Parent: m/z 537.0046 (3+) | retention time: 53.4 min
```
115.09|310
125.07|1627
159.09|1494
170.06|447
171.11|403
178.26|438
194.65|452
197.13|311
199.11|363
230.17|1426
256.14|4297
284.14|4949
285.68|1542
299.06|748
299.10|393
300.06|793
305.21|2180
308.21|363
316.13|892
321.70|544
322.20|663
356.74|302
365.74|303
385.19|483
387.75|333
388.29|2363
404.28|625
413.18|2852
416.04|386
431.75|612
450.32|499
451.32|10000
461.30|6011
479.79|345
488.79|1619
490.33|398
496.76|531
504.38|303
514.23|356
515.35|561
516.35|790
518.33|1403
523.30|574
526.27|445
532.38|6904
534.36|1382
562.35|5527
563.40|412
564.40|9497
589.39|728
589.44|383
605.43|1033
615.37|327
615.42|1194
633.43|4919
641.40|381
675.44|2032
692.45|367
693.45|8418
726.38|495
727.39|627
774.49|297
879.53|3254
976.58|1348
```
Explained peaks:
159.09 Imm-W
171.11 internal-TP-CO
199.11 internal-TP
256.14 internal-PW-CO
284.14 internal-PW
305.21 intact tag
308.21 b3-H2O++
316.13 internal-WE
356.74 b4-H2O++
365.74 b4++
385.19 internal-TPW
413.18 internal-PWE
431.75 y4-NH3++
451.32 y1
479.79 y5-H2O++
488.79 y5++
504.38 a2
514.23 internal-TPWE
515.35 b2-NH3
516.35 internal-K[+304.2071]T-H2O
523.30 b6++
526.27 internal-PWEL
532.38 b2
534.36 internal-K[+304.2071]T
564.40 y2
605.43 a3
633.43 b3
675.44 y3-H2O
693.45 y3
879.53 y4
976.58 y5
Ranked matches:
1. VK[+304.2071]TPWELK[+304.2071] (secure)
Elemental formula: C64[13C]14H127N13[15N]4O18
Precursor mass error: +1.5 ppm
Bonds covered: 6 of 7
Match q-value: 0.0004
Precursor neutral mass: 1607.992 Da
Residues the ladder does not order: V1-K2

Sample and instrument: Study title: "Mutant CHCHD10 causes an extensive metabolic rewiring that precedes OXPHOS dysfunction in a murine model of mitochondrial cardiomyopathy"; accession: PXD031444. Taxonomy: Mus musculus. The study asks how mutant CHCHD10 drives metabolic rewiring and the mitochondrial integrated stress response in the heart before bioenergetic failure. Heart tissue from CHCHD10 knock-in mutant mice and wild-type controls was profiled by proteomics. Experimental condition: material: heart. The protein sample was treated with trypsin for digestion. Instrument: Orbitrap Fusion Lumos, HCD.